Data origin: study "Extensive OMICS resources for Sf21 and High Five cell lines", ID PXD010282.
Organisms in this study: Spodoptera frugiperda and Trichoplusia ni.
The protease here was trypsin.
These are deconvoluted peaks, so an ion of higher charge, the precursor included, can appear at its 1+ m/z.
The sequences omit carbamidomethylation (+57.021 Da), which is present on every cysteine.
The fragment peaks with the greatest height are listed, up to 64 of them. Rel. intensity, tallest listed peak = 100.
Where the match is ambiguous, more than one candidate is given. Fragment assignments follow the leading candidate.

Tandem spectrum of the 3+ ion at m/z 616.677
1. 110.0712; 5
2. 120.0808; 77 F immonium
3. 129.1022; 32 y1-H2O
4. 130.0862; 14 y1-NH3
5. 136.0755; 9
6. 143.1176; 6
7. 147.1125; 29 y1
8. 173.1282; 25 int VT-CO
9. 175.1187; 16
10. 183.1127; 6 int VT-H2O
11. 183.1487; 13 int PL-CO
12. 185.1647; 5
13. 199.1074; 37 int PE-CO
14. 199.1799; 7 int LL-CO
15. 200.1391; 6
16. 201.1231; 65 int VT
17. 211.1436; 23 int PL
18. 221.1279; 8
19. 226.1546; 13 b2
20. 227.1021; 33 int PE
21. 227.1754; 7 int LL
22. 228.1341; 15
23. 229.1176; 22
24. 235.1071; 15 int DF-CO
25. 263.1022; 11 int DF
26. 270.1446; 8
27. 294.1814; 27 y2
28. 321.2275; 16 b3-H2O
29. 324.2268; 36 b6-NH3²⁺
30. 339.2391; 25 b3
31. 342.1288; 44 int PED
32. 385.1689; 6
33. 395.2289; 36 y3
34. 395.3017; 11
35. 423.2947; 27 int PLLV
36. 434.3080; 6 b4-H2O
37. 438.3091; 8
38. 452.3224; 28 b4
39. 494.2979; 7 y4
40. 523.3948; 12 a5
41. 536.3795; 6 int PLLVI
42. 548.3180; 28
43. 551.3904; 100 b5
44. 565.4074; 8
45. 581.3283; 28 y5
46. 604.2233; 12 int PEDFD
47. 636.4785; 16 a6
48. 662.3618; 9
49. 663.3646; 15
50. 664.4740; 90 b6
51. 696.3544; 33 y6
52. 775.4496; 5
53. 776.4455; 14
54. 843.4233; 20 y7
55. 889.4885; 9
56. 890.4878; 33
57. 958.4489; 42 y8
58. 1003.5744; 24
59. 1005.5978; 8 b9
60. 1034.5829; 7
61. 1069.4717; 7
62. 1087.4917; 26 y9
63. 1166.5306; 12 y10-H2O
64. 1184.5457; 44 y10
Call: KPLLVIPEDFDSVTFK
Match probability: 99%
Theoretical neutral mass: 1847.0081 Da | Explained intensity: 80% | Precursor neutral mass: 1847.009 Da | Residues the ladder does not order: K1-P2